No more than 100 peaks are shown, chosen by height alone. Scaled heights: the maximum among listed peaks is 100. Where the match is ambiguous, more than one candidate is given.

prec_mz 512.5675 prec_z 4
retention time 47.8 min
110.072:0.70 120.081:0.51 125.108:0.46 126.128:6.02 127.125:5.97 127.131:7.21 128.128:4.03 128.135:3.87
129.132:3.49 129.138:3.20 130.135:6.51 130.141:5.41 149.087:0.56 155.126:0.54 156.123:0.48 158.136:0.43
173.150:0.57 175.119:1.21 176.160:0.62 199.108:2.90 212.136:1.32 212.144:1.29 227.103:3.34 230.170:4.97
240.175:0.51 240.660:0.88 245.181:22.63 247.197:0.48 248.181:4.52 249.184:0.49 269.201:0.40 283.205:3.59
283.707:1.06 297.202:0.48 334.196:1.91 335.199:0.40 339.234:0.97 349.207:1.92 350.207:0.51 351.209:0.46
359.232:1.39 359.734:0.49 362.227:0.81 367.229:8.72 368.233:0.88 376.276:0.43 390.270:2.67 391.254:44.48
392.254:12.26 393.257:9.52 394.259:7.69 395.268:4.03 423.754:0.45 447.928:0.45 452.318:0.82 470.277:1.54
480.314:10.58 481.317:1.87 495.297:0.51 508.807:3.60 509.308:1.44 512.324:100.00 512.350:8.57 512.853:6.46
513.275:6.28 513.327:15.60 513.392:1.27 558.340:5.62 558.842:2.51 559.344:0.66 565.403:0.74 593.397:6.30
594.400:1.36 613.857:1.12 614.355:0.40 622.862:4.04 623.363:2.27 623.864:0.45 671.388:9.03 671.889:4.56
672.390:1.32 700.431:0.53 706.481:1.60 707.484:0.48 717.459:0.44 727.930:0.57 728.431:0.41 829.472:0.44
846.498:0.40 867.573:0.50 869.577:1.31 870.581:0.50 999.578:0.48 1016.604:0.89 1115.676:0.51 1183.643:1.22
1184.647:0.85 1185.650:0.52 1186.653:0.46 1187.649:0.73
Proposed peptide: [+229.1629]-HLILPEVGLEGQK[+229.1629]R (99%)
Mods: a TMT 6/10/11-plex tag on the N-terminus and a TMT 6/10/11-plex tag on K13
Molecular formula: C87[13C]8H161N23[15N]2O24
Calculated monoisotopic mass: 2046.2355 Da
Share of listed intensity explained: 32%
Bond coverage: 10 of 13
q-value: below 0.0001
Residues the ladder does not order: G8-L9, G11-K13
Fragment matches: 110.07 [imm. H], 126.13 [reporter], 127.13 [reporter], 127.13 [reporter], 128.13 [reporter], 128.14 [reporter], 129.13 [reporter], 129.14 [reporter], 130.14 [reporter], 130.14 [reporter], 175.12 [y1], 230.17 [cleaved tag], 240.66 [b2²⁺], 297.20 [b3²⁺], 339.23 [a1], 359.23 [y4²⁺], 359.73 [y4²⁺ 13C], 367.23 [b1], 368.23 [b1 13C], 423.75 [y5²⁺], 447.93 [y10³⁺], 452.32 [a2], 480.31 [b2], 481.32 [b2 13C], 508.81 [y7²⁺], 509.31 [y7²⁺ 13C], 558.34 [y8²⁺], 558.84 [y8²⁺ 13C], 559.34 [y8²⁺ 13C2], 565.40 [a3], 593.40 [b3], 594.40 [b3 13C], 613.86 [y9-H2O²⁺], 614.36 [y9-H2O²⁺ 13C], 622.86 [y9²⁺], 623.36 [y9²⁺ 13C], 623.86 [y9²⁺ 13C2], 671.39 [y10²⁺], 671.89 [y10²⁺ 13C], 672.39 [internal EGQK[+229.1629]], 700.43 [y4-NH3], 706.48 [b4], 707.48 [b4 13C], 717.46 [y4], 727.93 [y11²⁺], 728.43 [y11²⁺ 13C], 829.47 [y5-NH3], 846.50 [y5], 999.58 [y7-NH3], 1016.60 [y7], 1115.68 [y8]

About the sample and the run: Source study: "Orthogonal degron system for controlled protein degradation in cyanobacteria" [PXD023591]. The biological material was derived from Synechococcus elongatus PCC 7942 = FACHB-805. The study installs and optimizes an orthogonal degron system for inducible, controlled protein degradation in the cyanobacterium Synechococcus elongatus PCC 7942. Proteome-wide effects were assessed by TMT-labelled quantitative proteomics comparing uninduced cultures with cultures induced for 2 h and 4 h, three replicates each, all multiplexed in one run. Enzyme: trypsin.